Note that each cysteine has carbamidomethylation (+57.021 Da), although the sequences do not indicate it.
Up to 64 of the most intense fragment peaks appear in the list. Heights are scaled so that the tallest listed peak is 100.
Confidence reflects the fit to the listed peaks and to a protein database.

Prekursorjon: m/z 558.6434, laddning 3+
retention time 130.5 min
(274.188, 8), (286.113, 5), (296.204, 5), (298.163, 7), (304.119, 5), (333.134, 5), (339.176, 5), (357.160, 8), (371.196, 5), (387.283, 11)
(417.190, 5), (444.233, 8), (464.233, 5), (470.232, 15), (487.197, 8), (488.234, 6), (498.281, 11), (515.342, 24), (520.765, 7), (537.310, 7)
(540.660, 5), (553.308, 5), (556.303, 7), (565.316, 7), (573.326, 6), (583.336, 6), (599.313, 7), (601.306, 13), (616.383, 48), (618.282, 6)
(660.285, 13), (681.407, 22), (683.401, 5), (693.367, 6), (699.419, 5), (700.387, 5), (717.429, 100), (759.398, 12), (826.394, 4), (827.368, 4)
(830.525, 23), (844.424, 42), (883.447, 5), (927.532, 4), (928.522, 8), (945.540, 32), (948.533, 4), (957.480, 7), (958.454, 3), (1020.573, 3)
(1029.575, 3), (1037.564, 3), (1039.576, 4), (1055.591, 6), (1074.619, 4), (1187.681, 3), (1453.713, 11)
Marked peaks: {"717.43": "y_6", "616.38": "y_5", "945.54": "y_8", "830.53": "y_7", "470.23": "b_5-H2O", "274.19": "y_2", "928.52": "y_8-NH3", "537.31": "y_9++", "957.48": "b_9", "488.23": "b_5", "1055.59": "y_9-H2O", "700.39": "y_6-NH3", "699.42": "y_6-H2O", "827.37": "b_8-NH3", "826.39": "b_8-H2O", "927.53": "y_8-H2O"}
Leading candidate: IATDSLQDLTTQLVR 99%
Formula: C71H124N20O26 | Intensity explained: 46% | Bonds covered: 7 of 14 | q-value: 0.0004 | Neutral mass: 1672.908 Da

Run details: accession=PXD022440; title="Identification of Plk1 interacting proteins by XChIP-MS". Taxonomy: Xenopus laevis. Conditions of this sample: material: chromatin immunoprecipitate from sperm nuclei replicated in egg extract; extract: formaldehyde cross-linked chromatin immunoprecipitation, in-gel tryptic digest. Protease for the digest: trypsin. Mass spectrometer used: TripleTOF 4600.